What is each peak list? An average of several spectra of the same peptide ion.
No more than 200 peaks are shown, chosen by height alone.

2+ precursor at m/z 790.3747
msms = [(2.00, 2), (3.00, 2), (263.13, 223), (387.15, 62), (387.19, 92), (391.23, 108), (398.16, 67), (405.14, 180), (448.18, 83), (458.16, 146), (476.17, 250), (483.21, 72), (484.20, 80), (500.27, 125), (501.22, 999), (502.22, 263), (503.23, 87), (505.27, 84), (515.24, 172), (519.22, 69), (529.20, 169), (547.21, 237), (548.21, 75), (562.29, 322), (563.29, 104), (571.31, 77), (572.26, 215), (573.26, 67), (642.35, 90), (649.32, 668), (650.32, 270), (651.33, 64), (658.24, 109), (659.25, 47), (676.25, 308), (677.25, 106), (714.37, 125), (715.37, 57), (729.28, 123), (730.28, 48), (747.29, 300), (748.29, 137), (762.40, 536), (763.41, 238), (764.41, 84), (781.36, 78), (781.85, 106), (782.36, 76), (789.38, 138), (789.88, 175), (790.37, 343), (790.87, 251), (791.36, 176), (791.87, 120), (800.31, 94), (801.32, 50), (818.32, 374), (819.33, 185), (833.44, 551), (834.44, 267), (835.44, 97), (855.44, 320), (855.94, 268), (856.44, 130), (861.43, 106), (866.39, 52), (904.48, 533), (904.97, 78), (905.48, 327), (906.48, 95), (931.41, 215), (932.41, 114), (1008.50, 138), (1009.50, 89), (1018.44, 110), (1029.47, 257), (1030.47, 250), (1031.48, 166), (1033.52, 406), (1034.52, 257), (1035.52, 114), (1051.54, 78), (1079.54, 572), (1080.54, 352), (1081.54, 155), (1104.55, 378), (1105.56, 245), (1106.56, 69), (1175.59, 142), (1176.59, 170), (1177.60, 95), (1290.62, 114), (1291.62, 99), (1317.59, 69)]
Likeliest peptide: SAMDAAEAALSGNKPF
Chance of being right: 0.99
Modified residues: none
Molecular formula: C67H106N18O24S
Calculated monoisotopic mass: 1578.7348 Da
Share of listed intensity explained: 66%
Bonds covered: 12 of 15
Residues the ladder does not order: S1-M3, P15-F16
Annotated peaks: 263.13 y2+; 387.15 int DAAE; 387.19 int SGNK; 391.23 y3+; 405.14 b4+; 448.18 a5+; 458.16 b5-H2O+; 476.17 b5+; 505.27 y4+; 519.22 a6+; 529.20 b6-H2O+; 547.21 b6+; 548.21 b6+ 13C; 562.29 y5+; 563.29 y5+ 13C; 649.32 y6+; 650.32 y6+ 13C; 651.33 y6+ 13C2; 658.24 b7-H2O+; 659.25 b7-H2O+ 13C; 676.25 b7+; 677.25 b7+ 13C; 729.28 b8-H2O+; 730.28 b8-H2O+ 13C; 747.29 b8+; 748.29 b8+ 13C; 762.40 y7+; 763.41 y7+ 13C; 764.41 y7+ 13C2; 781.36 p-H2O++; 781.85 p-NH3++; 782.36 p-NH3++ 13C; 790.37 p++; 790.87 p++ 13C; 791.36 p++ 13C2; 791.87 p++ 13C3; 800.31 b9-H2O+; 801.32 b9-H2O+ 13C; 818.32 b9+; 819.33 b9+ 13C; 833.44 y8+; 834.44 y8+ 13C; 835.44 y8+ 13C2; 904.48 y9+; 905.48 y9+ 13C; 906.48 y9+ 13C2; 931.41 b10+; 932.41 b10+ 13C; 1018.44 b11+; 1033.52 y10+; 1034.52 y10+ 13C; 1035.52 y10+ 13C2; 1104.55 y11+; 1105.56 y11+ 13C; 1106.56 y11+ 13C2; 1175.59 y12+; 1176.59 y12+ 13C; 1177.60 y12+ 13C2; 1290.62 y13+; 1291.62 y13+ 13C; 1317.59 b14+

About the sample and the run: The sample analysed here came from Zea mays. Fragmentation used: CID.